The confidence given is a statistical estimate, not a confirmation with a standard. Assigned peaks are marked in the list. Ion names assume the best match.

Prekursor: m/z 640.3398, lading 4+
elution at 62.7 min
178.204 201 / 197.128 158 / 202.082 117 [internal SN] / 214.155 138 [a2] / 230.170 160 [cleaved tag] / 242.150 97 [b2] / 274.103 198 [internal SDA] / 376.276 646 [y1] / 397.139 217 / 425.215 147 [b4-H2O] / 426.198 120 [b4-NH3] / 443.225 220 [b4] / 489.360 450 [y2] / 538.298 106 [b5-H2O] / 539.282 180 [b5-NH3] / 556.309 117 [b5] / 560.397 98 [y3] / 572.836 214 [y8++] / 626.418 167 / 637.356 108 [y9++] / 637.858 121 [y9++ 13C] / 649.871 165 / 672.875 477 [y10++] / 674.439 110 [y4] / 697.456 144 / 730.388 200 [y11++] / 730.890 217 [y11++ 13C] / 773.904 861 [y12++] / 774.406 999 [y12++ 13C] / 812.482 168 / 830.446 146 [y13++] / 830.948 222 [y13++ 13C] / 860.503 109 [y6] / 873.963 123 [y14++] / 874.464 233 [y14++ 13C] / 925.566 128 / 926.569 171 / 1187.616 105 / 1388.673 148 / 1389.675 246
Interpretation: QISNLQQSISDAEQRGENALK(tmt), near certain
Modified residues: a TMT 6/10/11-plex tag on K21 | Calculated monoisotopic mass: 2557.3299 Da | Precursor error: +0.1 ppm | Bond coverage: 15 of 20 | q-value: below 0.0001 | Protein: Keratin, type II cytoskeletal 1 (KRT1, P04264) | Residues: 418-438 | Measured neutral mass: 2557.330 Da | Stretches of unproven order: Q1-I2, S3-N4, Q14-R15, G16-E17

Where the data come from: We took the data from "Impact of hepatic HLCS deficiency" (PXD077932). The material is from Mus musculus. Sample conditions: run type: fraction series; material: liver; genotype: Hlcs floxed; time: 24 h fasted; tmt mix: eGFP-injected control and iCre-injected Hlcs liver knockout; fraction: 21. The peptides come from proteins digested with trypsin. Acquisition: HCD on Orbitrap Fusion Lumos.